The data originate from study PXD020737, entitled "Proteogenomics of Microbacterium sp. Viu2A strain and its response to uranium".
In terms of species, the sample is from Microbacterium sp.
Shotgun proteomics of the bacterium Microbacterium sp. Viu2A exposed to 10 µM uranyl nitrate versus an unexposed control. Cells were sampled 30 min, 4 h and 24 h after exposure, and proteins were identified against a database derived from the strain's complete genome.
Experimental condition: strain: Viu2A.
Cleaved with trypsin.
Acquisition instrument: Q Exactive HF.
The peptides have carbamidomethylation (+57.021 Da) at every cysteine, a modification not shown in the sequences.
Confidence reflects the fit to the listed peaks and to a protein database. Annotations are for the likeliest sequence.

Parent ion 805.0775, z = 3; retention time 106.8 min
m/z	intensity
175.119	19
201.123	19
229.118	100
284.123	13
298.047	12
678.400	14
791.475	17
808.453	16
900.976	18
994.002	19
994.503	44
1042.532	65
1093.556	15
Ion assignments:
175.12	y1 +R
678.40	y5
791.48	y6 +L
900.98	y15^2
994.00	y17^2 +GE
1042.53	y18^2 +P
229.12	b2 +ID
201.12	a2
284.12	int(PGE)
994.50	y17^2 isotope
Interpretation: IDTPGEADYYRNGGILQYVLR (fairly high)
Modifications: none
Formula: C108H165N29O34
Mass error: +1.4 ppm
Matched intensity: 88%
Bond coverage: 7 of 20
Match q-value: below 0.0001
Observed mass: 2412.211 Da